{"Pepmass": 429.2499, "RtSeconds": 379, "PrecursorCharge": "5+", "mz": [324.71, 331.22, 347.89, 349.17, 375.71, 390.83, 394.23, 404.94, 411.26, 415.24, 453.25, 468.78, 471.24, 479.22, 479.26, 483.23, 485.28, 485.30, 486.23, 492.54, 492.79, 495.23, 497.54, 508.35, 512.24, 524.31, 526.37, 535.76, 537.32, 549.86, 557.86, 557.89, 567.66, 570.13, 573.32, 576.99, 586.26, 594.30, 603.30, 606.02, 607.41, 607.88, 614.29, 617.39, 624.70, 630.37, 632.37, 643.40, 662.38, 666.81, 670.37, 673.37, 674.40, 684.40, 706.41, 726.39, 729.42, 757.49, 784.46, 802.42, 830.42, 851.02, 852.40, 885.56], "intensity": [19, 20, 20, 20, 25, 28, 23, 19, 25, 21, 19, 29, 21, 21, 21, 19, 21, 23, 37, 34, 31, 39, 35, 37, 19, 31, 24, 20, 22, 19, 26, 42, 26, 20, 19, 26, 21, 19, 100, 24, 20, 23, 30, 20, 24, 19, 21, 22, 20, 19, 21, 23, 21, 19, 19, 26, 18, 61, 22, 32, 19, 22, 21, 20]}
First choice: SAPAVQTKSKKTLAKPNMKN
Probability: 60%
Alternative assignments: something unlisted, 40%
Observed mass: 2141.213 Da
Identified fragments:
m/z 603.30: y5
m/z 802.42: y7
m/z 606.02: y16+++
m/z 706.41: b14++
m/z 586.26: y5-NH3
m/z 662.38: b13-NH3++

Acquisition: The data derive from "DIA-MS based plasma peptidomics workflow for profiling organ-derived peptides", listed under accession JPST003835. Sample origin: Mus musculus. Digestion: none; peptides measured without protease treatment. Tandem mass spectra were obtained on timsTOF HT.